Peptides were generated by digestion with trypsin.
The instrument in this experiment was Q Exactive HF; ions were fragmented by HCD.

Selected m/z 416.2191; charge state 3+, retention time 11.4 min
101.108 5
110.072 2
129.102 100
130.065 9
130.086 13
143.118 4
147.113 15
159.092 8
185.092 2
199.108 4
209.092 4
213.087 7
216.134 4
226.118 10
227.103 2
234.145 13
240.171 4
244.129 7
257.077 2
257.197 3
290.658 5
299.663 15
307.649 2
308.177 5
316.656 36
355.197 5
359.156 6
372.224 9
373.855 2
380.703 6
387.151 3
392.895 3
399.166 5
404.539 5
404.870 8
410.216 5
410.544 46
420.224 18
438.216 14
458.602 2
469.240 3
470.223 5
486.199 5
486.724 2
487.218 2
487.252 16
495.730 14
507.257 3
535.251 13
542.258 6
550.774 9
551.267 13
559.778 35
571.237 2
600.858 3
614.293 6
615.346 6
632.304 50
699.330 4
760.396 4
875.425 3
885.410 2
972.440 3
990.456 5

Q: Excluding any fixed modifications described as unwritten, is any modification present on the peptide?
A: Negative.

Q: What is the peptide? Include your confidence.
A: KKDDKPDWSK [almost certain]

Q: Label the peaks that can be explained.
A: y_1 (147.11), y_2 (234.15), y_3 (420.22), y_4 (535.25), y_5 (632.30), y_5^2 (316.66), y_6 (760.40), y_6^2 (380.70), y_7 (875.43), y_7^2 (438.22), y_8 (990.46), y_8^2 (495.73), y_9^2 (559.78), b_2 (257.20), b_2^2 (129.10), b_3 (372.22), b_4 (487.25), b_4^2 (244.13), b_5 (615.35), b_5^2 (308.18), b_8^2 (507.26), b_9^2 (550.77), y_1-17 (130.09), y_2-18 (216.13), y_5-18 (614.29), y_5-18^2 (307.65), y_8-18 (972.44), y_8-18^2 (486.72), y_8-17^2 (487.22), y_9-17^2 (551.27), b_2-17 (240.17), b_3-17 (355.20), b_4-18 (469.24), b_4-17 (470.22), b_5-17^2 (299.66), b_9-17^2 (542.26), a_1 (101.11), p-18^3 (410.22), p-17^3 (410.54), internal PD-28 (185.09), internal PD (213.09), internal KDD (359.16), internal PDW (399.17), internal PDWS (486.20), immonium W (159.09)

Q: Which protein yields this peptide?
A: Troponin I 2 (unc-27, Q9GYF1), residues 190 to 199.

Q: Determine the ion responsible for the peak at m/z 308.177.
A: The m/z 308.177 peak is b_5^2, meaning the first 5 residues (KKDDK), charge 2+.

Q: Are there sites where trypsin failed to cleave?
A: It contains 2, located after K1 and K2.

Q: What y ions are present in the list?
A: y1, y2, y3, y4, y5, y6, y7, y8 and y9.